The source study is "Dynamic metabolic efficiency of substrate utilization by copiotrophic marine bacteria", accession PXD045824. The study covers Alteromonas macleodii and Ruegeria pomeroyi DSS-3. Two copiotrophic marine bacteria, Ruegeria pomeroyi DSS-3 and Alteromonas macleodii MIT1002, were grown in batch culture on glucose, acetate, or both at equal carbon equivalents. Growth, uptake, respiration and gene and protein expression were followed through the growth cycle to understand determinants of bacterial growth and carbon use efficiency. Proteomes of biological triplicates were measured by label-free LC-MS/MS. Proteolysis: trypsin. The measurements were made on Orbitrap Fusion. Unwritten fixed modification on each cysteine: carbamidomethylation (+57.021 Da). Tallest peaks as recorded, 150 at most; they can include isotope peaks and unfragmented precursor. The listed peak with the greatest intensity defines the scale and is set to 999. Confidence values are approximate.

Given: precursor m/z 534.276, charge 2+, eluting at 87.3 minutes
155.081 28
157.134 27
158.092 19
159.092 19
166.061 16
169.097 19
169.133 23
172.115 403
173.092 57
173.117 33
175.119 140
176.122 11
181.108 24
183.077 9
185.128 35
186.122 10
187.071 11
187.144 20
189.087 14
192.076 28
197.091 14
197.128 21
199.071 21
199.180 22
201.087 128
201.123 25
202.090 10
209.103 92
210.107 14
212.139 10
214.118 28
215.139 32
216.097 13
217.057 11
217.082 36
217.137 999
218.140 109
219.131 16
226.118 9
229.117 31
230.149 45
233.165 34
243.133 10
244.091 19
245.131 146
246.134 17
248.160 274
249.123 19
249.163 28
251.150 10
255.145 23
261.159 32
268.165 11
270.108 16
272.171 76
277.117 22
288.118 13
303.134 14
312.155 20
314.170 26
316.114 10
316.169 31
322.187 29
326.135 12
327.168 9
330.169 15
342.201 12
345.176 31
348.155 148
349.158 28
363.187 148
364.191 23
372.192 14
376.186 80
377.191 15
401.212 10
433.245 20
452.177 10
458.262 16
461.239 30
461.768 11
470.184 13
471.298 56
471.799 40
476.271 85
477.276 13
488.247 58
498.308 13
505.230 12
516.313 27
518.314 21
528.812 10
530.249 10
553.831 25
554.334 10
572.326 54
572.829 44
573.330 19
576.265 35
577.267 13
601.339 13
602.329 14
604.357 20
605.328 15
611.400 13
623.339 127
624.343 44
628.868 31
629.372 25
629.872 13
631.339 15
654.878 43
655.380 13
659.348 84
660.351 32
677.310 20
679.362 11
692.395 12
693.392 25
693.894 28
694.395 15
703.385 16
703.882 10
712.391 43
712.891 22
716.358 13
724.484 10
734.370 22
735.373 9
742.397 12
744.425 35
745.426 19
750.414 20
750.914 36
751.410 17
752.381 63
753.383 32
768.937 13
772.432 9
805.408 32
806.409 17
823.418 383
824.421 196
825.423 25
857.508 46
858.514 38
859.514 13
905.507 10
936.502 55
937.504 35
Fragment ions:
ion	m/z
internal-IA-CO	157.13
internal-AE-CO	173.09
internal-AE-H2O	183.08
internal-IA	185.13
internal-DT-CO	189.09
internal-DT-H2O	199.07
internal-AE	201.09
internal-LD-CO	201.12
internal-AE iso1	202.09
internal-DT	217.08
a2	217.14
a2 iso1	218.14
internal-LD	229.12
y2-H2O	230.15
internal-FL-CO	233.17
b2	245.13
b2 iso1	246.13
y2	248.16
internal-EF-CO	249.12
y2 iso1	249.16
internal-FL	261.16
internal-EF	277.12
internal-IAE	314.17
b3	316.17
y3-H2O	345.18
internal-AEF	348.16
internal-AEF iso1	349.16
y3	363.19
y3 iso1	364.19
internal-FLD	376.19
internal-FLD iso1	377.19
y4-H2O	458.26
internal-IAEF	461.24
y4	476.27
y4 iso1	477.28
internal-EFLD	505.23
y5-H2O	605.33
y5	623.34
y5 iso1	624.34
y6-H2O	734.37
y6-H2O iso1	735.37
y6	752.38
y6 iso1	753.38
y7-H2O	805.41
y7-H2O iso1	806.41
y7	823.42
y7 iso1	824.42
y7 iso2	825.42
y8	936.50
y8 iso1	937.50
Leading candidate: MIAEFLDTK
Confidence: high, 99%
Mods: none | Monoisotopic mass: 1066.5369 Da | Explained intensity: 59% | Backbone bonds with an ion: 7 of 8 | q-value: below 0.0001 | Protein match: Esterase, putative (SPO0733, Q5LVG9) | Taxon: Ruegeria pomeroyi | Neutral mass: 1066.537 Da